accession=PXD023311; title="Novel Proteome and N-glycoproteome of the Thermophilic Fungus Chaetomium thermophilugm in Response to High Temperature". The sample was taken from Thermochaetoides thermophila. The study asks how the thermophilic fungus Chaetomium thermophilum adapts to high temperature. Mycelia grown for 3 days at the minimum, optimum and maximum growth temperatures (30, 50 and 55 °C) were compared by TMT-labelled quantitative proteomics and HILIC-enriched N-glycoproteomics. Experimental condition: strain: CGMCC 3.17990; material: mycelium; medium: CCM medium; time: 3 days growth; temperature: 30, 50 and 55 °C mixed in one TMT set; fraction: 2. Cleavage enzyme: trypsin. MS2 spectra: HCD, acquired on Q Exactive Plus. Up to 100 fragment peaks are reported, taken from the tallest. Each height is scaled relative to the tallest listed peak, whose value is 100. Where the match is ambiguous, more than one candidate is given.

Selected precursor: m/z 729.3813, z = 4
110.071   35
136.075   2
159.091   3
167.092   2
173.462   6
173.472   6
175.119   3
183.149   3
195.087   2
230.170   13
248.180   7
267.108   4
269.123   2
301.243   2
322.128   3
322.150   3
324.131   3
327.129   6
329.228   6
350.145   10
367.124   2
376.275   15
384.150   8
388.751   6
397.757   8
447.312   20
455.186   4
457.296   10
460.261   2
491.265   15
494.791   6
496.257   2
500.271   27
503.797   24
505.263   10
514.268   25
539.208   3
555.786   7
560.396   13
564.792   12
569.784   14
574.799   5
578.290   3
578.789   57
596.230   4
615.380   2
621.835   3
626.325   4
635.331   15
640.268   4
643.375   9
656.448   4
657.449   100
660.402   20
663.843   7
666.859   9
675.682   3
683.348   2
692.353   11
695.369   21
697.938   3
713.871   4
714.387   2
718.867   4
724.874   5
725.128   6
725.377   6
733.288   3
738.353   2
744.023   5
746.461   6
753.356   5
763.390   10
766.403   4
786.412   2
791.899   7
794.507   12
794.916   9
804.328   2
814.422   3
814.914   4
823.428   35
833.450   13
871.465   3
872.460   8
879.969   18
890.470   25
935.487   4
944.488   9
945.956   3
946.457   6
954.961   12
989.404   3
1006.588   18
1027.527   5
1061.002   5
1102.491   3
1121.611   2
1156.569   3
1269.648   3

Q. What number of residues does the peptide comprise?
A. The peptide has 24 residues.

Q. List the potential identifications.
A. (+229.16)-VGAWW(+3.99)GHEIGGAAGPNDPDHPIAK(+229.16) [fairly confident, 85%]

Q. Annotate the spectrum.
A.
110.071 immonium H
159.091 immonium W
167.092 int(GH-CO)
195.087 int(GH)
230.170 whole tag
267.108 int(HE)
269.123 int(GPN)
301.243 a1
324.131 int(GHE)
327.129 int(PND)
329.228 y4²⁺
350.145 int(PDH)
376.275 y1
384.150 int(GPND)
397.757 y5²⁺
447.312 y2
457.296 b3
494.791 y7-H2O²⁺
503.797 y7²⁺
505.263 b7-H2O²⁺
514.268 b7²⁺
539.208 int(PNDPD)
560.396 y3
569.784 b8-H2O²⁺
578.789 b8²⁺
615.380 a4
626.325 b9-H2O²⁺
635.331 b9²⁺
643.375 b4
657.449 y4
663.843 b10²⁺
666.859 y10²⁺
675.682 y18³⁺
683.348 b11-H2O²⁺
692.353 b11²⁺
695.369 y11²⁺
718.867 b12-H2O²⁺
724.874 precursor-H2O⁴⁺
725.128 precursor-NH3⁴⁺
725.377 precursor-NH3⁴⁺ M+1
753.356 b20³⁺
763.390 b13²⁺
766.403 y13²⁺
791.899 b14²⁺
794.507 y5
794.916 y14²⁺
814.422 y15-H2O²⁺
814.914 y15-NH3²⁺
823.428 y15²⁺
833.450 b5
872.460 b6-H2O
879.969 y16²⁺
890.470 b6
935.487 y17-H2O²⁺
944.488 y17²⁺
945.956 b17-H2O²⁺
946.457 b17-NH3²⁺
954.961 b17²⁺
1006.588 y7
1027.527 b7
1061.002 b19²⁺
1121.611 y8
1156.569 b8
1269.648 b9

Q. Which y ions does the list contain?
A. y1, y2, y3, y4, y5, y7, y8, y10, y11, y13, y14, y15, y16, y17 and y18.

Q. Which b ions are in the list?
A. b3, b4, b5, b6, b7, b8, b9, b10, b11, b13, b14, b17, b19 and b20.